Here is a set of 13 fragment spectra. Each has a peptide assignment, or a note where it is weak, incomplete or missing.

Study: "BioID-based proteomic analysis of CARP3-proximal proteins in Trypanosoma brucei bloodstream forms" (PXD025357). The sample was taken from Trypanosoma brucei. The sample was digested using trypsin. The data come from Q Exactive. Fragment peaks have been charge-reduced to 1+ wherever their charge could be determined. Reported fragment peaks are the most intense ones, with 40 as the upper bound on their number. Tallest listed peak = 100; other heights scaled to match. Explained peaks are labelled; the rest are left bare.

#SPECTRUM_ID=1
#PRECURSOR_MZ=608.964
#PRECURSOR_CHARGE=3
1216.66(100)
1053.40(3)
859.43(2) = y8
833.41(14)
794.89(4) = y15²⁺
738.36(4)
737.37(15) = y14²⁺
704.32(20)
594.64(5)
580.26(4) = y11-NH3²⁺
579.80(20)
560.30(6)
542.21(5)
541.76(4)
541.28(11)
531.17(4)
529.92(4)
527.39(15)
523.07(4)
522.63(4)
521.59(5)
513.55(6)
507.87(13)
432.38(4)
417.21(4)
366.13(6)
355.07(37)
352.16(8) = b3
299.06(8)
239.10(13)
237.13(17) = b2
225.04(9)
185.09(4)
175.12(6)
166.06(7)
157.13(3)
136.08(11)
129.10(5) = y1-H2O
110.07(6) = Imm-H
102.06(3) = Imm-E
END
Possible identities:
- VHDPSITSEGEGQQGRK | 60%
- none of these | 40%

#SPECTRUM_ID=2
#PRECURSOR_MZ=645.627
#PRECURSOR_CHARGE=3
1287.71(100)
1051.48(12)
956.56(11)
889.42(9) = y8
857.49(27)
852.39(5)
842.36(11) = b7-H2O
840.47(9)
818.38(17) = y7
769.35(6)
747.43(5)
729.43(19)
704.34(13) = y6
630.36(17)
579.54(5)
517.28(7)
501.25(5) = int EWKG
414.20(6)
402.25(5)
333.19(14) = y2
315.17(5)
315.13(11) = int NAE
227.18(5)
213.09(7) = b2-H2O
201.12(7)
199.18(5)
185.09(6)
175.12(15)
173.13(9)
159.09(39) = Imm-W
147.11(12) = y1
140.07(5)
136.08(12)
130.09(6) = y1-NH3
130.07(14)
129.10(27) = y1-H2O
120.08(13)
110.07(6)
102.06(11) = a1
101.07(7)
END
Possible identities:
- ETEWKGEWANGNAEWK | 90%
Share of listed intensity explained: 35%

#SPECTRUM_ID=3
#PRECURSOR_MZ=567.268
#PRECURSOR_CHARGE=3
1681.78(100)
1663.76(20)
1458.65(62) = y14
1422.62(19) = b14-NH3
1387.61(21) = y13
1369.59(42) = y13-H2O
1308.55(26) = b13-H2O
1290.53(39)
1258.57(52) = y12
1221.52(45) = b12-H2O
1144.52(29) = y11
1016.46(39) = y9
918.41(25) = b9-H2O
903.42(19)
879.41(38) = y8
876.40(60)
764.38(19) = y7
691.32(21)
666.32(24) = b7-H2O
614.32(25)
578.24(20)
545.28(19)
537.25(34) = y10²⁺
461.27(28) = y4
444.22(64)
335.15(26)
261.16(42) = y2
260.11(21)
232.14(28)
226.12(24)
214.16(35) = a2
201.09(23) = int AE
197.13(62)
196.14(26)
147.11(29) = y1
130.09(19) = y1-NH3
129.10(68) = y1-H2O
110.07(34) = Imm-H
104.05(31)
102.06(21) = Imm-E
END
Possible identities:
- QLAENAGHDSTDSLNK | 99%
Share of listed intensity explained: 56%

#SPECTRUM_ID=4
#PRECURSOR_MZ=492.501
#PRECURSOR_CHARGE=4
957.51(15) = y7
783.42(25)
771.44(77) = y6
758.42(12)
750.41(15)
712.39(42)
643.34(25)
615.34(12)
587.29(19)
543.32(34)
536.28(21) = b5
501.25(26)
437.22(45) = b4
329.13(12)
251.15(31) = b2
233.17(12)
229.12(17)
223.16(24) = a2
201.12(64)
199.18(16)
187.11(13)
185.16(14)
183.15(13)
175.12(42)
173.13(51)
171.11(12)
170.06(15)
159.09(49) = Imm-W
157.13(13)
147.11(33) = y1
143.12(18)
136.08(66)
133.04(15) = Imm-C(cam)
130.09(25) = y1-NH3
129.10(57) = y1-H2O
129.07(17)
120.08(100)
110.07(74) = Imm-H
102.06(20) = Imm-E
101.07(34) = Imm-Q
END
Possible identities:
- HIGEVQC[+57.0215]SVWPEEIRK | 90%
Share of listed intensity explained: 42%

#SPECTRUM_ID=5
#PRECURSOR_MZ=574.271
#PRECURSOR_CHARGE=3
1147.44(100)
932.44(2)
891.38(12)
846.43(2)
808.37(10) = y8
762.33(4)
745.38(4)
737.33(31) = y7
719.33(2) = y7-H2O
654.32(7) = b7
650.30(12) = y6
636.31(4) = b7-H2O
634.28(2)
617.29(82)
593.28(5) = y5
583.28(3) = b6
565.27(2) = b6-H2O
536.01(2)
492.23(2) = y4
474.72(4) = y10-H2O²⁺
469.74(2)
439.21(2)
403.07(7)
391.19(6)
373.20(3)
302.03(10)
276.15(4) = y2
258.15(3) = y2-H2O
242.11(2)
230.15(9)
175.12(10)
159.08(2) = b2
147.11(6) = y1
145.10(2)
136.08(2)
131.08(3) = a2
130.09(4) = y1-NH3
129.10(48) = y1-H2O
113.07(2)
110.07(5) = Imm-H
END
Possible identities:
- GTHSSLATGTASGTSEEK | 99%
Share of listed intensity explained: 37%

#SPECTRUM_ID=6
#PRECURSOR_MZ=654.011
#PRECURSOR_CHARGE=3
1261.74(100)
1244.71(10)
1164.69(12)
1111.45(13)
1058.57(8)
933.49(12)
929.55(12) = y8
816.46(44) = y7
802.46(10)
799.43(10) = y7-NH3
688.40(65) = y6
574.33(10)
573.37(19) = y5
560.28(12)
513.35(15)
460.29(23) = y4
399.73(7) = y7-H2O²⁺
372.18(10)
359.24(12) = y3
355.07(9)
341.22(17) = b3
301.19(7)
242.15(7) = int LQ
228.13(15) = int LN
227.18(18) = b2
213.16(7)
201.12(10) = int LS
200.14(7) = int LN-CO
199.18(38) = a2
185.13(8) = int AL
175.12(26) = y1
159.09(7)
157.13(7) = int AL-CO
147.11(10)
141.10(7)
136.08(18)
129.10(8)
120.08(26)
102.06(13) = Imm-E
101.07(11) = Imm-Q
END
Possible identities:
- ILNLSGC[+57.0215]GSELQDLTALR | 99%
Share of listed intensity explained: 54%

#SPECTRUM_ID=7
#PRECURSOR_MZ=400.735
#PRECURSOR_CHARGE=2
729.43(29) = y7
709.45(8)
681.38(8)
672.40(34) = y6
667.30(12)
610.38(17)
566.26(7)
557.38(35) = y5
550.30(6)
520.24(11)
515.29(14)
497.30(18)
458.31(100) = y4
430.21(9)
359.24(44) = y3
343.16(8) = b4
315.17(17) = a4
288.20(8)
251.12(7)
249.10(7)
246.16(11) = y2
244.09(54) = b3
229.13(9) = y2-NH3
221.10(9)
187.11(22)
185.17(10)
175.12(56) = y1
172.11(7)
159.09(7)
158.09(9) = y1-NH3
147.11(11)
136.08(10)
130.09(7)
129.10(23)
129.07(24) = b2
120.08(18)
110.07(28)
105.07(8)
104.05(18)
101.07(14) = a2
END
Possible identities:
- AGDVVIAR | 99%
Share of listed intensity explained: 59%

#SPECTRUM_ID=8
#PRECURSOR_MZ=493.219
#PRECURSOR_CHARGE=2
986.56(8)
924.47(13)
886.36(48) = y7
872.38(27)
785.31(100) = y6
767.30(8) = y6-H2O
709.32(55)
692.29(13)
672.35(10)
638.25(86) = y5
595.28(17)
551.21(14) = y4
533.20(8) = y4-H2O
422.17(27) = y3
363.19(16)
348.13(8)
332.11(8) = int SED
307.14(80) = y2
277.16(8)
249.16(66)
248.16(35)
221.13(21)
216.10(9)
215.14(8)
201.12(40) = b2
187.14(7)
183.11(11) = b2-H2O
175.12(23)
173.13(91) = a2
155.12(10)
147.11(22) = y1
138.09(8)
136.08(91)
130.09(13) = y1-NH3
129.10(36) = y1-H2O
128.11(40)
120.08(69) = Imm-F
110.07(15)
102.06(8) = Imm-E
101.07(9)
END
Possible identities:
- VTFSEDC[+57.0215]K | 99%
Share of listed intensity explained: 56%

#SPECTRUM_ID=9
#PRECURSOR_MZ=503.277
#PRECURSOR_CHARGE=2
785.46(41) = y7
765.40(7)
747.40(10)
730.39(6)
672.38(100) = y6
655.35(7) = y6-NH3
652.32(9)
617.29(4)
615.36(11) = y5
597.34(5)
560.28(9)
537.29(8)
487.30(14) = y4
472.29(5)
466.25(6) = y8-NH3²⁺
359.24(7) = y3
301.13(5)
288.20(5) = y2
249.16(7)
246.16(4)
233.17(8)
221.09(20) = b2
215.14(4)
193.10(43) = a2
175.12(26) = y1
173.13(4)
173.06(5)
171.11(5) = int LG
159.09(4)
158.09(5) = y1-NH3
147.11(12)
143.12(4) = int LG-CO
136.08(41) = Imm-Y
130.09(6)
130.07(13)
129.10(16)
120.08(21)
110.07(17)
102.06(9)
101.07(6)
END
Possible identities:
- GYLGQQALR | 99%
Share of listed intensity explained: 62%

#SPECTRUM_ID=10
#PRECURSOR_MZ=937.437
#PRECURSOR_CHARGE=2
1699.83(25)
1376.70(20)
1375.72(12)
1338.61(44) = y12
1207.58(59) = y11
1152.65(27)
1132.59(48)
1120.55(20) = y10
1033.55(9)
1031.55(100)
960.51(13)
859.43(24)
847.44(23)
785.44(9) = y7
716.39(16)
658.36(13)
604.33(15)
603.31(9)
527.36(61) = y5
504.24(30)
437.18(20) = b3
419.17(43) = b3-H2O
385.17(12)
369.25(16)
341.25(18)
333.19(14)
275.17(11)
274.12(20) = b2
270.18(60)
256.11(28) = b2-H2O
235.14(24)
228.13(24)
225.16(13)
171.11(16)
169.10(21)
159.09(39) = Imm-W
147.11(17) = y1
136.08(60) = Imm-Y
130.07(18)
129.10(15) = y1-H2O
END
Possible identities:
- WSYVMSGYDEEPLGLK | 99%
Share of listed intensity explained: 41%

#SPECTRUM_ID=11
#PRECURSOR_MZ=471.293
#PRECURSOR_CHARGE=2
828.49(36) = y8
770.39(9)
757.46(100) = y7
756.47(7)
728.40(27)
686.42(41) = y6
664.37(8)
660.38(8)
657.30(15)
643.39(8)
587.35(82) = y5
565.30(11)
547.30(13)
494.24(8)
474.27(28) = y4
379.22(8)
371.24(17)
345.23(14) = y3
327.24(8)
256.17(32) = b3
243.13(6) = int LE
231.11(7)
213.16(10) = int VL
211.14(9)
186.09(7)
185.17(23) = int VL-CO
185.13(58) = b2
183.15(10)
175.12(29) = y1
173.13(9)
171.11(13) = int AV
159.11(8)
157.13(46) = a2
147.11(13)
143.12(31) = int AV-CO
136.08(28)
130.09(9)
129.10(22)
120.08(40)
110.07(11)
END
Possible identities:
- LAAVLEVAR | 99%
Share of listed intensity explained: 63%

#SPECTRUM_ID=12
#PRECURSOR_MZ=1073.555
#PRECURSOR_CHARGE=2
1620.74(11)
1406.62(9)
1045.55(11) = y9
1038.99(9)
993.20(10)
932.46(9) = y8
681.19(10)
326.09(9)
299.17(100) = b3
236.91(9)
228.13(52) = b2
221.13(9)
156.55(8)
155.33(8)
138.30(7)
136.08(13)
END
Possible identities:
- LNAVQVFDDVLSEQLDNVK | 60%
- none of these | 40%

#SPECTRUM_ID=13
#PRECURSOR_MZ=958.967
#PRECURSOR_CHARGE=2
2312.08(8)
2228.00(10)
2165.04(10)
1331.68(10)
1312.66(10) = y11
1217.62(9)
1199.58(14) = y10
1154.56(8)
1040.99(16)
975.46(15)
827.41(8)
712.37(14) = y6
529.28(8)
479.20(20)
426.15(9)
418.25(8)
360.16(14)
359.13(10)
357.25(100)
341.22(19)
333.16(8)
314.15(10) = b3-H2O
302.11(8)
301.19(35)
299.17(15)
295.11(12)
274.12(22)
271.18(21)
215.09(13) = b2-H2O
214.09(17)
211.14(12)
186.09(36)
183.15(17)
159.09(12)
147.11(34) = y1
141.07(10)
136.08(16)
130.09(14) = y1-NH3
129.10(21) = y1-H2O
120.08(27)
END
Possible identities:
- MTVC[+57.0215]LLC[+57.0215]DLVHEDIAK | 90%
Share of listed intensity explained: 19%